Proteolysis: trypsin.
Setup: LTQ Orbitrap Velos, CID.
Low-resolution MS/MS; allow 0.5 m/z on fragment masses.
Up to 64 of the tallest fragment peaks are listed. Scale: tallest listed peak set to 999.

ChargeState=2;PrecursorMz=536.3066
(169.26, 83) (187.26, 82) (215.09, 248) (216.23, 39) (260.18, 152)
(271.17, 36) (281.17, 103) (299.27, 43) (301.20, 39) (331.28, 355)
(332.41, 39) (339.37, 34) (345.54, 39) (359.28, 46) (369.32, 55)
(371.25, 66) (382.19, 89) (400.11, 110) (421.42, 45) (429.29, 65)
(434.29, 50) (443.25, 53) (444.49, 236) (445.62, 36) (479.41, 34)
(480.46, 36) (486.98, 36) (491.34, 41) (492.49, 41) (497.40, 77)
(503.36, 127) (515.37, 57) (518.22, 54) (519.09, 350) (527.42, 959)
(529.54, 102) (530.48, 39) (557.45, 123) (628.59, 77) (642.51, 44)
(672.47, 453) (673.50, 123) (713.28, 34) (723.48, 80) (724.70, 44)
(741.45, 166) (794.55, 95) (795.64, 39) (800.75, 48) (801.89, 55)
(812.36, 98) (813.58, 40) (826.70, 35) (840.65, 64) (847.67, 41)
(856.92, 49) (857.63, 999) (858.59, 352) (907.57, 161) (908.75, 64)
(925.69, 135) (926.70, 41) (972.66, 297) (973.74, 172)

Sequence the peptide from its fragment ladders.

With m/z 536.3066 and charge 2+, the precursor has a neutral mass of 1070.599 Da.

y ions read from the C-terminal end; the starting point is water plus a proton (19.018):
y2 260.18: +241.16 = a gap that may be K/Q + L/I (this step gives no order)
y3 331.28: +71.10 = A
y4 444.49: +113.21 = L/I
y5 557.45: +112.96 = L/I
y6 672.47: +115.02 = D
y8 857.63: +185.16 = a gap that may be A + N, or G + K/Q (this step gives no order)
y9 972.66: +115.03 = D
Whole peptide (MH+) minus the last y ion: 98.95 = V

Take a proton (1.007) as the start and read the b series from the N-terminus:
b2 215.09: +214.08 = a gap that may be D + V, or L/I + T (this step gives no order)
b4 400.11: +185.02 = a gap that may be A + N, or G + K/Q (this step gives no order)
b5 515.37: +115.26 = D
b7 741.45: +226.08 = a gap that may be E + P, or L/I + L/I (this step gives no order)
b8 812.36: +70.91 = A
b9 925.69: +113.33 = L/I
The whole peptide (MH+ - H2O) lies 127.91 above the last b ion, matching K/Q

Putting the steps together: VD[gap 185.02]DLLAL(K/Q). This is not a full sequence. Each L may be isoleucine.

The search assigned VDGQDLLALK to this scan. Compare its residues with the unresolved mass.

- GQ: calculated 185.080, observed 185.02
Total: 1070.597 Da calculated, 1070.599 Da from the precursor.

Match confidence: 99%
Identified fragments: 260.18 -> y2 +LK, 331.28 -> y3 +A, 444.49 -> y4 +L, 557.45 -> y5 +L, 672.47 -> y6 +D, 857.63 -> y8 +GQ, 972.66 -> y9 +D, 215.09 -> b2 +VD, 400.11 -> b4 +GQ, 515.37 -> b5 +D, 741.45 -> b7 +LL, 812.36 -> b8 +A, 925.69 -> b9 +L, 382.19 -> b4-H2O, 723.48 -> b7-H2O, 794.55 -> b8-H2O, 907.57 -> b9-H2O, 187.26 -> a2, 527.42 -> prec-H2O++, 445.62 -> y4 M+1, 673.50 -> y6 M+1, 795.64 -> b8-H2O M+1, 858.59 -> y8 M+1, 908.75 -> b9-H2O M+1, 926.70 -> b9 M+1, 973.74 -> y9 M+1